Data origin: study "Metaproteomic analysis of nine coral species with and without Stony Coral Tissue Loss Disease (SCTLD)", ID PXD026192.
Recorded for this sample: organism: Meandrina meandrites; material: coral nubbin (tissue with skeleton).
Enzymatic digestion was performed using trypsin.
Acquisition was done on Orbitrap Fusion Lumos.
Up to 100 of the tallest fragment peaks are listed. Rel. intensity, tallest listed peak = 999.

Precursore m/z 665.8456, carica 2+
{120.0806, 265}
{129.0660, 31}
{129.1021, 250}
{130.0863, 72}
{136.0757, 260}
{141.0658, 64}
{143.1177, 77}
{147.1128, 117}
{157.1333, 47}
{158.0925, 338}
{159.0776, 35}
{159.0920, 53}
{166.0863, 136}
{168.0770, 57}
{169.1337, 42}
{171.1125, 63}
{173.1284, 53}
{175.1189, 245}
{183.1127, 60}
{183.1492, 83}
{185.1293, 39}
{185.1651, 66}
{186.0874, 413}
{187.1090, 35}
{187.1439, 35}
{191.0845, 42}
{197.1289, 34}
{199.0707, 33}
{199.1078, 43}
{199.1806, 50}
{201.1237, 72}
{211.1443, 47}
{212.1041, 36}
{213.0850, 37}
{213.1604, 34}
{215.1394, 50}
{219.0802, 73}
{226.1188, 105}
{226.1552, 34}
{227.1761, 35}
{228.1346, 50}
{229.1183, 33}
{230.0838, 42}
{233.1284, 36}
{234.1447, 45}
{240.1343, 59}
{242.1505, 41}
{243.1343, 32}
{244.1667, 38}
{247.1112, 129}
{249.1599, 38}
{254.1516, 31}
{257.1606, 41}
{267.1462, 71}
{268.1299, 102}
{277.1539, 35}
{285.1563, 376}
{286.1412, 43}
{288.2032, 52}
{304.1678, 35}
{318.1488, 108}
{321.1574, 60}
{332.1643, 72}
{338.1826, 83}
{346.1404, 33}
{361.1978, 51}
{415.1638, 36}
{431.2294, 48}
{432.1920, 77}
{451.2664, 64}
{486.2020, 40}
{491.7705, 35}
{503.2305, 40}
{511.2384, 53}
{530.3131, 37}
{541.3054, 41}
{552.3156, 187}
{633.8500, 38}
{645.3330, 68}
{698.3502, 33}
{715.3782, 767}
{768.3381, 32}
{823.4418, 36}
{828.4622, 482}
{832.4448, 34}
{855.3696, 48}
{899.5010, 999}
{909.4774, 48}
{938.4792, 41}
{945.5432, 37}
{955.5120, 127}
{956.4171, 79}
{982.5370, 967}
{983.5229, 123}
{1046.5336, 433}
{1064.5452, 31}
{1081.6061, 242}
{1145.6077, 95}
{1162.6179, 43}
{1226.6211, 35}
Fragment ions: 175.1189 -> y1, 338.1826 -> y2, 451.2664 -> y3, 552.3156 -> y4, 715.3782 -> y5, 828.4622 -> y6, 899.5010 -> y7, 1046.5336 -> y8, 1145.6077 -> y9, 186.0874 -> b2, 285.1563 -> b3, 432.1920 -> b4, 503.2305 -> b5, 321.1574 -> y2-NH3, 698.3502 -> y5-NH3, 982.5370 -> y8-CH4SO, 1081.6061 -> y9-CH4SO, 168.0770 -> b2-H2O, 267.1462 -> b3-H2O, 268.1299 -> b3-NH3, 415.1638 -> b4-NH3, 486.2020 -> b5-NH3, 158.0925 -> a2, 257.1606 -> a3, 633.8500 -> prec-CH4SO 2+, 143.1177 -> int AV-CO, 157.1333 -> int AI-CO, 171.1125 -> int AV, 185.1293 -> int AI, 187.1439 -> int TI-CO, 191.0845 -> int M[Oxidation]A-CO, 197.1289 -> int TI-H2O, 215.1394 -> int TI, 219.0802 -> int M[Oxidation]A, 247.1112 -> int VM[Oxidation], 249.1599 -> int IY-CO, 277.1539 -> int IY, 318.1488 -> int AVM[Oxidation], 332.1643 -> int M[Oxidation]AI, 431.2294 -> int VM[Oxidation]AI, 136.0757 -> imm(Y)
Putative IDs:
  NAVM[Oxidation]AIYTIYR | 0.99
Calculated mass: 1329.6751 Da
Intensity explained: 68%
Measured neutral mass: 1329.677 Da
Stretches of unproven order: N1-A2